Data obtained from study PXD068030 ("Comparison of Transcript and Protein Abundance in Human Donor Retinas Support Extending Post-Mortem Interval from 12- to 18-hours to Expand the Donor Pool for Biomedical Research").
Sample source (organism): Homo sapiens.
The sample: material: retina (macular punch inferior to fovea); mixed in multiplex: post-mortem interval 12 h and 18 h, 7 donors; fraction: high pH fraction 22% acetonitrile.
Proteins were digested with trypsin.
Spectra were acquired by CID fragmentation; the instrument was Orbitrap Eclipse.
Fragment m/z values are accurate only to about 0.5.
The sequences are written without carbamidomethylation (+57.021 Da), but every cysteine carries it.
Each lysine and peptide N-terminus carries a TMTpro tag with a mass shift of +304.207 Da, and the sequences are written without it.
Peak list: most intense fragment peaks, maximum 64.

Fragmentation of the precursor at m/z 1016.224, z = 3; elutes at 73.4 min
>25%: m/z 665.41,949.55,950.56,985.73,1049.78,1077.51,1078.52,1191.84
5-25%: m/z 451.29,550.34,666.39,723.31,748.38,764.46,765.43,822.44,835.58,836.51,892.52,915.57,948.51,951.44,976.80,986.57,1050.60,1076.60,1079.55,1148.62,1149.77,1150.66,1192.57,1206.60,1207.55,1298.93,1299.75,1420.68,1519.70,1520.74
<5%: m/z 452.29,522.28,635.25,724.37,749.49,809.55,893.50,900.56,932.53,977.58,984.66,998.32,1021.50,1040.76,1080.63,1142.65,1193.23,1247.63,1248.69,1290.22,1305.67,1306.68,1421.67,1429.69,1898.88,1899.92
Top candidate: NTDISIEPPSAQLEVQAGQVDVK - 99%
Elemental formula: C120[13C]14H222N30[15N]4O45 | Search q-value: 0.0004 | Species: Homo sapiens | Observed mass: 3045.650 Da
Peak annotations: y1 451.29; y2 550.34; y3 665.41; y4 764.46; y5 892.52; y6 949.55; y8 1148.62; y9 1247.63; y12^2 809.55; y16^2 985.73; y20^2 1206.60; b3 635.25; b4 748.38; b6 948.51; b7 1077.51; b11 1429.69; b14^2 900.56; b15 1898.88; b17^2 1049.78; b20^2 1191.84; b22^2 1298.93; y6-NH3 932.53; y22-H2O^2 1305.67; y1 13C 452.29; y3 13C 666.39; b4 13C 749.49; y4 13C 765.43; y5 13C 893.50; y6 13C 950.56; b7 13C 1078.52; y9 13C 1248.69; b15 13C 1899.92